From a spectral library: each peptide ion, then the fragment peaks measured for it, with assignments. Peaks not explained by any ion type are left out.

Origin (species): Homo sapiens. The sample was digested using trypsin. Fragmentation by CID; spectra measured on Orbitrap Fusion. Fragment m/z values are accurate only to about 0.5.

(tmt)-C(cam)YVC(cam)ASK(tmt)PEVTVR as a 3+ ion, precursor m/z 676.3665
390.2=16 [b1+]
474.4=40 [y4+]
553.4=18 [b2+]
573.0=13 [y8++]
608.4=13 [y9++]
652.3=19 [b3+]
655.5=21 [b7-H2O++]
664.5=100 [b7++]
700.5=48 [y6+]
738.1=19 [y11++]
777.6=99 [b9++]
812.5=14 [b4+]
819.4=23 [y12++]
827.3=41 [b10++]
868.7=32 [b11-H2O++]
877.6=50 [b11++]
883.3=8 [b5+]
927.1=72 [b12++]
970.4=8 [b6+]
ID confidence: very high